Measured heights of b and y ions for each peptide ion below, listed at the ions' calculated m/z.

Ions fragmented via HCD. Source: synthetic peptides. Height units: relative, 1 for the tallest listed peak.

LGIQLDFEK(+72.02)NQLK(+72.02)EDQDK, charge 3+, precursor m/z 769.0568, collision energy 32
[147.113,0.36][y1] [171.113,0.21][b2] [262.140,0.39][y2]
[284.197,0.18][b3] [390.198,0.18][y3] [412.255,0.49][b4]
[417.696,0.14][y6^2+] [474.238,0.03][y7^2+] [505.225,0.35][y4]
[525.340,0.40][b5] [558.800,0.02][b9^2+] [634.268,0.72][y5]
[640.366,0.18][b6] [679.851,0.09][b11^2+] [695.346,0.13][y10^2+]
[787.435,0.14][b7] [833.402,0.17][y12^2+] [834.384,1.00][y6]
[836.451,0.04][b13^2+] [916.477,0.11][b8] [947.457,0.71][y14^2+]
[947.468,0.71][y7] [1022.515,0.11][b16^2+] [1075.527,0.25][y8]
[1116.594,0.10][b9] [1189.570,0.18][y9] [1358.695,0.03][b11]

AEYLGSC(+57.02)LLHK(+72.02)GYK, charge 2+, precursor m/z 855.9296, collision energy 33
[147.113,0.25][y1] [201.087,1.00][b2] [310.176,0.08][y2]
[364.150,0.96][b3] [367.198,0.33][y3] [477.234,0.04][b4]
[567.314,0.54][y4] [617.816,0.11][y10^2+] [704.373,0.77][y5]
[817.457,0.34][y6] [930.541,0.20][y7] [1234.625,0.36][y10]
[1401.683,0.03][b12]

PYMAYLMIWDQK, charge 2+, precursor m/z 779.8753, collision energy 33
[147.113,0.19][y1] [261.123,1.00][b2] [275.171,0.19][y2]
[390.198,0.18][y3] [392.164,0.48][b3] [463.201,0.21][b4]
[576.278,0.60][y4] [626.264,0.13][b5] [689.362,0.24][y5]
[739.348,0.10][b6] [820.402,0.22][y6] [870.389,0.06][b7]
[933.486,0.20][y7] [1096.550,0.23][y8] [1167.587,0.29][y9]
[1298.627,0.21][y10] [1461.691,0.10][y11]

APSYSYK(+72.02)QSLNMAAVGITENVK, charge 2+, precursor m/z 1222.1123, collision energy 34
[147.113,1.00][y1] [169.097,0.57][b2] [246.181,0.91][y2]
[360.224,0.84][y3] [489.267,0.74][y4] [703.398,0.91][y6]
[1099.525,0.57][b20^2+]

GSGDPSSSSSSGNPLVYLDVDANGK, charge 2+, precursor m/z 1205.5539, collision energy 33
[145.061,0.20][b2] [147.113,0.37][y1] [204.134,1.00][y2]
[317.109,0.22][b4] [414.162,0.33][b5] [501.194,0.21][b6]
[588.226,0.30][b7] [762.290,0.26][b9] [1107.418,0.24][b13]

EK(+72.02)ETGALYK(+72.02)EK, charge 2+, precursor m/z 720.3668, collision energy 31
[147.113,0.28][y1] [276.155,0.29][y2] [330.166,0.65][b2]
[376.713,0.01][y5^2+] [401.203,0.01][b7^2+] [459.209,0.20][b3]
[476.271,0.81][y3] [491.266,0.01][y8^2+] [560.256,0.04][b4]
[639.335,0.67][y4] [655.846,0.04][y10^2+] [752.419,0.44][y5]
[801.399,0.02][b7] [823.456,0.30][y6] [880.477,0.90][y7]
[981.525,0.99][y8] [1110.568,1.00][y9] [1164.578,0.01][b9]
[1310.684,0.01][y10]

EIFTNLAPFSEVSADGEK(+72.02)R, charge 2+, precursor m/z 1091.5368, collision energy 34
[175.119,0.09][y1] [243.134,0.08][b2] [375.235,0.08][y2]
[390.202,0.03][b3] [491.250,0.01][b4] [504.278,0.01][y3]
[561.299,0.32][y4] [605.293,0.03][b5] [676.326,0.05][y5]
[697.333,0.02][y12^2+] [718.377,0.04][b6] [747.363,0.03][y6]
[789.394,0.02][y14^2+] [789.414,0.02][b7] [834.395,0.10][y7]
[933.464,0.09][y8] [1062.506,0.05][y9] [1149.538,0.08][y10]
[1296.607,0.05][y11] [1393.659,1.00][y12] [1464.697,0.30][y13]
[1577.781,0.05][y14] [1691.823,0.03][y15] [1792.871,0.03][y16]

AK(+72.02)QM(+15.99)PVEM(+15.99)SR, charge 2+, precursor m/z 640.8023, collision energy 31
[175.119,0.28][y1] [262.151,0.09][y2] [272.160,0.78][b2]
[367.679,0.12][y6^2+] [400.219,0.42][b3] [505.226,0.02][y8^2+]
[538.229,0.27][y4] [547.254,0.06][b4] [637.297,0.03][y5]
[734.350,1.00][y6] [881.386,0.13][y7] [1009.444,0.19][y8]

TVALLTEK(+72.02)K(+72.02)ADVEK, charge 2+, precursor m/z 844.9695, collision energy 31
[147.113,0.30][y1] [201.123,0.71][b2] [272.160,1.00][b3]
[276.155,0.17][y2] [375.224,0.18][y3] [385.245,0.34][b4]
[490.251,0.09][y4] [498.329,0.06][b5] [561.288,0.28][y5]
[600.348,0.07][b10^2+] [652.851,0.03][y10^2+] [728.419,0.02][b7]
[761.404,0.15][y6] [928.535,0.08][b8] [961.520,0.15][y7]
[1090.563,0.12][y8] [1191.610,0.17][y9] [1304.694,0.17][y10]
[1488.816,0.08][y12]

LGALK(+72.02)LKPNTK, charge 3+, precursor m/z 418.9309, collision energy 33
[147.113,0.19][y1] [171.113,0.24][b2] [181.605,0.09][y3^2+]
[242.150,0.18][b3] [248.160,0.16][y2] [294.179,0.02][y5^2+]
[362.203,0.06][y3] [450.779,0.27][y7^2+] [459.256,1.00][y4]
[507.321,0.24][y8^2+] [542.840,0.06][y9^2+] [555.350,0.06][b5]
[571.351,0.25][y10^2+] [587.351,0.32][y5] [700.435,0.42][y6]
[900.551,0.33][y7] [1013.635,0.08][y8]

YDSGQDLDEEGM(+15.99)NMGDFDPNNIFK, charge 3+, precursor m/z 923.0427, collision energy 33
[147.113,0.28][y1] [279.098,0.20][b2] [294.181,0.26][y2]
[423.151,0.10][b4] [521.308,0.10][y4] [551.210,0.11][b5]
[732.404,1.00][y6] [847.431,0.20][y7] [894.348,0.12][b8]
[994.499,0.26][y8] [1166.548,0.52][y10] [1209.454,0.12][b11]
[1297.588,0.11][y11]